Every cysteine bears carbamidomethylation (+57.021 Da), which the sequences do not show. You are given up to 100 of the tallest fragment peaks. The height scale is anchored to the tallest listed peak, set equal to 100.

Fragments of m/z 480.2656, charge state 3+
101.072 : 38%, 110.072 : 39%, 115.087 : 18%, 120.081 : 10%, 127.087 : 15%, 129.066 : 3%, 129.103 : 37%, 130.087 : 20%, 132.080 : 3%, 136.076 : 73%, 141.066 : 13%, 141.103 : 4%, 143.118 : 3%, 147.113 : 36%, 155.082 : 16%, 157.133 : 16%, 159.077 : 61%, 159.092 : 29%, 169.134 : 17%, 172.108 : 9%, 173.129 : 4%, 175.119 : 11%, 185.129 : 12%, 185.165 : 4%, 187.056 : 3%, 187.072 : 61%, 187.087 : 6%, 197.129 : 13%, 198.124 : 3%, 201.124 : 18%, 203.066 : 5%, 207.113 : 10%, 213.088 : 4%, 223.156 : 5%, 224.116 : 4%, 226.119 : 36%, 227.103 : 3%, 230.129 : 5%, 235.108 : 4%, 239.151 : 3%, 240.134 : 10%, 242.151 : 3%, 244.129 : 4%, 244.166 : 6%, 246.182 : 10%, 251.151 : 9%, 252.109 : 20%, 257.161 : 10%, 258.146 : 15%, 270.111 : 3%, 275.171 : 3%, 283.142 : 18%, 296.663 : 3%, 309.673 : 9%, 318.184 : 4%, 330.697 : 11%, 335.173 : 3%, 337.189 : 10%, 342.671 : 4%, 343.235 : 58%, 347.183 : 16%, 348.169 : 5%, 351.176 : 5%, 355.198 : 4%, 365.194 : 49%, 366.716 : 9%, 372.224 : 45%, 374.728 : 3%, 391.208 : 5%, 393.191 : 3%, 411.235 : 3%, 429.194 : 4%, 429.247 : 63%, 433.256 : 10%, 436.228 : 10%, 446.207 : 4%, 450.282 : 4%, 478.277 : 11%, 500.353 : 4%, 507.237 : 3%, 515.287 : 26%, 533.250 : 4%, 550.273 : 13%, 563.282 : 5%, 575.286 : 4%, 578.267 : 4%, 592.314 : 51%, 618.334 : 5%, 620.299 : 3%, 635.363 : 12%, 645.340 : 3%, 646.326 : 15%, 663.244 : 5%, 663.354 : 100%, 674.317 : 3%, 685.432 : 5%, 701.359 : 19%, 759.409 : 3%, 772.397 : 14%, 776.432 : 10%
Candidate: LNHINALAYGPQK (confident)
Formula: C65H103N19O18
Calculated mass: 1437.7728 Da
Error: +1.5 ppm
From protein: Alanine--tRNA ligase (ALA1, Q7SHP9)
Protein positions: 915-927
Observed mass: 1437.775 Da
Identified fragments:
101.072	imm. Q
110.072	imm. H
129.103	y1-18
130.087	y1-17
136.076	imm. Y
147.113	y1
257.161	y2-18
258.146	y2-17
275.171	y2
283.142	GPQ internal
296.663	b5^2
347.183	b3-18
348.169	b3-17
355.198	y3-17
365.194	b3
372.224	y3
411.235	y4-18
429.247	y4
436.228	HINA internal
450.282	a4
478.277	b4
575.286	b5-17
592.314	b5
635.363	a6
645.340	b6-18
646.326	b6-17
663.354	b6
759.409	b7-17
776.432	b7

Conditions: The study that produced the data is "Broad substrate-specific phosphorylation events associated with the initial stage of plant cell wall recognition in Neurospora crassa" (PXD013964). Origin (species): Neurospora crassa. The sample: strain: FGSC 2489; genotype: wild type; medium: Vogel's salts, pre-grown on 2% sucrose; treatment: cellobiose; dose: 0.5%; time: 2 minute. The protease used was trypsin. MS used: Q Exactive.